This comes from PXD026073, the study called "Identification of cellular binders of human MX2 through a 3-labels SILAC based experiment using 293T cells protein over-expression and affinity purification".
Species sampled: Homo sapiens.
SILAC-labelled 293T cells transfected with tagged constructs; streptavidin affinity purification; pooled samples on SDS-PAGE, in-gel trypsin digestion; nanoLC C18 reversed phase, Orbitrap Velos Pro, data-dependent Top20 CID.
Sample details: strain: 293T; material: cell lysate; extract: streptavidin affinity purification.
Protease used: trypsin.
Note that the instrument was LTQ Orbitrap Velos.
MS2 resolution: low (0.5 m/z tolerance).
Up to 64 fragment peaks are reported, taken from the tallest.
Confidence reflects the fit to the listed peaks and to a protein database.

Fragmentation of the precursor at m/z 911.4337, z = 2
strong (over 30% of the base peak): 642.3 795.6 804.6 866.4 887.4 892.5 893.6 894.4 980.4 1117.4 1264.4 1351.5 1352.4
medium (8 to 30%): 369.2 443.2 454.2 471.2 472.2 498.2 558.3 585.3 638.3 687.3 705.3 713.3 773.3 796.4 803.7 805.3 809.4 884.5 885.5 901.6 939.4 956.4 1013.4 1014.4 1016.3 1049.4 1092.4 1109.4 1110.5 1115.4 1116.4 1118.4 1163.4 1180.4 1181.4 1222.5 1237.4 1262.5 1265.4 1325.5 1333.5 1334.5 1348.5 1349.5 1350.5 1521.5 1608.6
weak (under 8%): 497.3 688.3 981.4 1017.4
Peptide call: NVSGISFTENMGSSQQK(+8.01) (almost certain, 99%)
Modified residues: a heavy SILAC label on K17
Chemical formula: C68[13C]6H120N20[15N]2O29S
Mass error: +4.1 ppm
Matched intensity: 49%
Source protein: E3 SUMO-protein ligase RanBP2 (RANBP2, P49792)
Protein positions: 1105-1121
Measured neutral mass: 1820.853 Da
Order taken from the database: N1-V2, S3-I5, S14-K17
Identified fragments: 498.2 -> y4, 585.3 -> y5, 642.3 -> y6, 773.3 -> y7, 887.4 -> y8, 1016.3 -> y9, 1117.4 -> y10, 1264.4 -> y11, 1351.5 -> y12, 1608.6 -> y15, 804.6 -> y15^2, 471.2 -> b5, 558.3 -> b6, 705.3 -> b7, 1049.4 -> b10, 1180.4 -> b11, 1237.4 -> b12, 1333.5 -> y12-18, 454.2 -> b5-17, 687.3 -> b7-18, 1163.4 -> b11-17, 443.2 -> a5, 1521.5 -> y14 or b15-18, 1017.4 -> y9 iso1, 1118.4 -> y10 iso1, 1181.4 -> b11 iso1, 1265.4 -> y11 iso1, 1352.4 -> y12 iso1